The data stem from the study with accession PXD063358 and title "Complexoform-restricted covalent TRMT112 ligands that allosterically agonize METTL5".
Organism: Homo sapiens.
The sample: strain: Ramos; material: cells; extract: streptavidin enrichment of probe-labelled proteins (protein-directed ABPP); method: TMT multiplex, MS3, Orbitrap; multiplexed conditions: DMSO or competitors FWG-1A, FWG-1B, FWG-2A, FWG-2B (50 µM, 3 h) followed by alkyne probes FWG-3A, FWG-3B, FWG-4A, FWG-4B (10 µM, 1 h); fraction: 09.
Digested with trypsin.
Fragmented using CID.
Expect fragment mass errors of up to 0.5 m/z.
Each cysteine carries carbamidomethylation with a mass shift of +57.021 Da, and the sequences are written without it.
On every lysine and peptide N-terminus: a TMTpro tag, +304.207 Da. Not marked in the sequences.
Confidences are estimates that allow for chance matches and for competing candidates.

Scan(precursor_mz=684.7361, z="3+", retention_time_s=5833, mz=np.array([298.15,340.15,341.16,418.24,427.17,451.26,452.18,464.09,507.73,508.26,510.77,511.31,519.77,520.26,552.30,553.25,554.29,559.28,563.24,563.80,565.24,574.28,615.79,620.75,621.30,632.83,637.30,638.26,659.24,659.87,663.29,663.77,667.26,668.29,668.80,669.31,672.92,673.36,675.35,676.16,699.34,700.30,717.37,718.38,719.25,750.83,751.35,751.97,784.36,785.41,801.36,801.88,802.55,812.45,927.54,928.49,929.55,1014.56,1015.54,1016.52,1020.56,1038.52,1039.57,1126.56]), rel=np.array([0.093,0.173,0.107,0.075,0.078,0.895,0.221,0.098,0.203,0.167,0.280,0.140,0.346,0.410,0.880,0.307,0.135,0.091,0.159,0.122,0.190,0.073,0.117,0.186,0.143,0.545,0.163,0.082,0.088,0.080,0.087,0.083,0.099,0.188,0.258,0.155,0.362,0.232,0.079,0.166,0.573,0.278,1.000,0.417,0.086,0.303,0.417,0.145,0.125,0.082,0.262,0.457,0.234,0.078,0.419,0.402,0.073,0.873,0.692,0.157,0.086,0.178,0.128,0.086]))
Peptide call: INGQPISPELFTK (99%)
Calculated monoisotopic mass: 2051.1912 Da
Matched intensity: 57%
Bonds covered: 8 of 12
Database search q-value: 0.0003
From protein: Folylpolyglutamate synthase, mitochondrial (FPGS, Q05932)
Protein positions: 142-154
Ions assigned: {"y1+": 451.26, "y2+": 552.30, "y3+": 699.34, "y4+": 812.45, "y6+": 1038.52, "y6++": 520.26, "y7++": 563.24, "b1+": 418.24, "b4+": 717.37, "b6+": 927.54, "b7+": 1014.56, "b7++": 507.73, "b9++": 620.75, "b11++": 751.35, "b12++": 801.88, "y6-H2O+": 1020.56, "y6-H2O++": 510.77, "y9++ or b10-H2O++": 668.29, "y1+ iso1": 452.18, "y2+ iso1": 553.25, "b4+ iso1": 718.38, "b7+ iso1": 1015.54, "y6+ iso1": 1039.57}